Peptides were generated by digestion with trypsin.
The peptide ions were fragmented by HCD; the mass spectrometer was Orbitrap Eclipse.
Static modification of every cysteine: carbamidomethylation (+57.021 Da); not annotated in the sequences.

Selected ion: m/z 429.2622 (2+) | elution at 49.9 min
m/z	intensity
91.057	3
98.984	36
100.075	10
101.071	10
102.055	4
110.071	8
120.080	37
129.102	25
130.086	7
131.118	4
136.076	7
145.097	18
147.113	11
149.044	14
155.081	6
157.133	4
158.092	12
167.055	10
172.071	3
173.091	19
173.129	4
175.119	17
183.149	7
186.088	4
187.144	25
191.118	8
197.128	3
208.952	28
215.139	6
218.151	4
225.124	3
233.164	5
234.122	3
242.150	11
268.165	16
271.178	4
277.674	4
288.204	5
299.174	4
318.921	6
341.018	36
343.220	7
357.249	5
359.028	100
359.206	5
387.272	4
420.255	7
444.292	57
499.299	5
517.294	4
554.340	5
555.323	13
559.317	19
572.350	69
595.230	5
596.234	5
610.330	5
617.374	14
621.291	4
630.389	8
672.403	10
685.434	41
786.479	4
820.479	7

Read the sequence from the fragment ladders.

The precursor at m/z 429.2622 with charge 2+ has a neutral mass of 856.510 Da.

y series, C-terminal end first, starting from the mass of water plus a proton (19.018):
y1 175.119: +156.101 = R
y2 288.204: +113.085 = L/I
y3 387.272: +99.068 = V
y4 444.292: +57.020 = G
y5 572.350: +128.058 = Q
y6 685.434: +113.084 = L/I
y7 786.479: +101.045 = T
From the final y ion to the whole peptide (MH+): 71.04 = A

With a calculated mass of 856.513 Da, ATIQGVLR is the matched peptide. The steps do not tell L from I, so the letters chosen there are not shown by the ladders.

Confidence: 99%
Annotation:
m/z 175.119: y_1
m/z 288.204: y_2
m/z 387.272: y_3
m/z 444.292: y_4
m/z 572.350: y_5
m/z 685.434: y_6
m/z 343.220: y_6++
m/z 786.479: y_7
m/z 173.091: b_2
m/z 158.092: y_1-NH3
m/z 271.178: y_2-NH3
m/z 555.323: y_5-NH3
m/z 155.081: b_2-H2O
m/z 268.165: b_3-H2O
m/z 145.097: a_2
m/z 420.255: precursor-H2O++
m/z 101.071: imm(Q)